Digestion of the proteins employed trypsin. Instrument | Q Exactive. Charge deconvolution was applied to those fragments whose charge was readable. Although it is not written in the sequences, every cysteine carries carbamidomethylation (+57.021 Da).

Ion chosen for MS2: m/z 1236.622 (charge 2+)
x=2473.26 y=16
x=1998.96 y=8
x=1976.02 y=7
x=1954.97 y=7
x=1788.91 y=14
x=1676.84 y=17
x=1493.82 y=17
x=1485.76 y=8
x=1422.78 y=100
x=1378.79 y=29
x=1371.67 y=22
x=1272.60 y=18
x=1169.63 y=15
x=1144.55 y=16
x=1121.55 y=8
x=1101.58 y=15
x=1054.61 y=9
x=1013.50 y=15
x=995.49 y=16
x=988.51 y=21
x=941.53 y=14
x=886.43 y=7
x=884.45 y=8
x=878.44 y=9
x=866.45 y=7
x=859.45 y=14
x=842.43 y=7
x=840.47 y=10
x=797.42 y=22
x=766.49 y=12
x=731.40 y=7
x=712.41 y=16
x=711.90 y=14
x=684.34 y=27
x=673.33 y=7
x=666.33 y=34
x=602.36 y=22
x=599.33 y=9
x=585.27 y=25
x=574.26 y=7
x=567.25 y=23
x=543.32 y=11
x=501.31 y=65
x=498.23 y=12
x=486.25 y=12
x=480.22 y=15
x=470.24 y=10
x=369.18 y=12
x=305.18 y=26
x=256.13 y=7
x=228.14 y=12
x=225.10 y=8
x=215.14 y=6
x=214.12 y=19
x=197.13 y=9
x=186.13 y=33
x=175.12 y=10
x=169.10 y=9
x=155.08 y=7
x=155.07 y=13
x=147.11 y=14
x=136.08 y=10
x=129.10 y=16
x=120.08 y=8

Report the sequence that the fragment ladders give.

The precursor appears at m/z 1236.622 with charge 2+; its neutral mass is 2471.229 Da.

y series, read from the C-terminus, beginning at water plus a proton (19.018):
y1 147.11: +128.09 = K
y3 305.18: +158.07 = a gap that may be A + S, or G + T (this step gives no order)
y5 501.31: +196.13 = a gap that may be P + V (this step gives no order)
y6 602.36: +101.05 = T
y7 731.40: +129.04 = E
y8 859.45: +128.05 = Q
y9 988.51: +129.06 = E
y10 1101.58: +113.07 = L/I
y 1788.91: +687.33 = an open gap
Remaining mass between the last y ion and MH+: 683.33 = an open gap

The b series is read from the N-terminus and starts from a proton (1.007):
b 498.23: +497.22 = an open gap
b 585.27: +87.04 = S
b 684.34: +99.07 = V
b 797.42: +113.08 = L/I
b 884.45: +87.03 = S
b 1013.50: +129.05 = E
b 1144.55: +131.05 = M
b 1272.60: +128.05 = Q
b 1371.67: +99.07 = V

From these steps alone: [497.22]SVLSEMQVLEQET[196.13][158.07]K. L is written for L/I.

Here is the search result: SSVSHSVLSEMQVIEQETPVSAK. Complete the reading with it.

- SSVSH: calculated 497.223, observed 497.22
- PV: calculated 196.121, observed 196.13
- SA: calculated 158.069, observed 158.07
The peptide's calculated mass is 2471.221 Da.

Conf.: almost certain
Identified fragments: 129.10 y1-H2O, 147.11 y1, 197.13 internal PV, 225.10 internal SH, 228.14 internal QV, 256.13 b3-H2O, 305.18 y3, 470.24 a5, 480.22 b5-H2O, 498.23 b5, 501.31 y5, 567.25 b6-H2O, 585.27 b6, 602.36 y6, 666.33 b7-H2O, 684.34 b7, 731.40 y7, 797.42 b8, 842.43 y8-NH3, 859.45 y8, 866.45 b9-H2O, 884.45 b9, 988.51 y9, 995.49 b10-H2O, 1013.50 b10, 1101.58 y10, 1144.55 b11, 1272.60 b12, 1371.67 b13, 1788.91 y16